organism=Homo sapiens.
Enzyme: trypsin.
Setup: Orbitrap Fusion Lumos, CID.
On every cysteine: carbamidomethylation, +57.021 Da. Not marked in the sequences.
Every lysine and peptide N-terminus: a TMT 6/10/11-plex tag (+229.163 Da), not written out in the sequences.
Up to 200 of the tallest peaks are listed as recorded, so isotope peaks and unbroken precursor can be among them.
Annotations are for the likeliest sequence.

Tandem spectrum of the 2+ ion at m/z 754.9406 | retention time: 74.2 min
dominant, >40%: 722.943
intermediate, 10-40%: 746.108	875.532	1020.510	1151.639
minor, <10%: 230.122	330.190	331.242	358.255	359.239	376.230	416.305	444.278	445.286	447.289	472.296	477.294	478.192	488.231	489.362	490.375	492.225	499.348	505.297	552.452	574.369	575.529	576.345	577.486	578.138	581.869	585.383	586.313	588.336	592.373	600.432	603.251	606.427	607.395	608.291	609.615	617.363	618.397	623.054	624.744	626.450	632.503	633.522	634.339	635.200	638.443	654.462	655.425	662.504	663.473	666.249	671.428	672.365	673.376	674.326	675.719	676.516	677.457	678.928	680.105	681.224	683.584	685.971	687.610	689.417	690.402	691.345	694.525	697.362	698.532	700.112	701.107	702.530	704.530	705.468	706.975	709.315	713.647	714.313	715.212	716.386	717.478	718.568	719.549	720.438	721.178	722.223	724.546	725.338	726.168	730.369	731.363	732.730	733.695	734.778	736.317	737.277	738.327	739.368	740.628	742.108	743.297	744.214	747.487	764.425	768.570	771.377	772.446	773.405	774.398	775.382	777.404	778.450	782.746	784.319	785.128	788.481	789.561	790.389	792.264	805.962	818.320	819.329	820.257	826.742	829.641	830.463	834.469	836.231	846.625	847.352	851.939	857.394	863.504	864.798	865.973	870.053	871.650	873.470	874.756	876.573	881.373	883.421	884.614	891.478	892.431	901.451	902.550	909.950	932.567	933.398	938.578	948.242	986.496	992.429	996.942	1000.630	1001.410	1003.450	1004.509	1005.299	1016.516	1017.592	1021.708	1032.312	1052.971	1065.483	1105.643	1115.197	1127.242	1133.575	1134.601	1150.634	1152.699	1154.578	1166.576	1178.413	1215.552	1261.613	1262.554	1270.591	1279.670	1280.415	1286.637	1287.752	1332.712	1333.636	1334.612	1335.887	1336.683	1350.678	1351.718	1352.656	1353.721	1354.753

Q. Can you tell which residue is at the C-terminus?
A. Lysine, written K.

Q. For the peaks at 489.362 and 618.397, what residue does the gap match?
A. A difference of 129.035 is observed; it matches glutamate (E), residue mass 129.043.

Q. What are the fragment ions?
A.
ion	m/z
y4(2+)	359.239
a2	477.294
y2	489.362
b2	505.297
y8(2+)	576.345
y3	618.397
b3	634.339
b4-NH3	674.326
b4	691.345
y4	717.478
b5-H2O	774.398
b5-NH3	775.382
b6-H2O	873.470
y6	875.532
b6	891.478
b7-NH3	1003.450
b7	1020.510
b8	1133.575
y8-NH3	1134.601
y8	1151.639

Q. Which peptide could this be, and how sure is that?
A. QFEGTVEIK, probability 99%

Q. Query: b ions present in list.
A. b2, b3, b4, b6, b7 and b8.

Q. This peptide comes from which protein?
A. Breast cancer type 2 susceptibility protein (BRCA2, P51587), residues 1181 to 1189.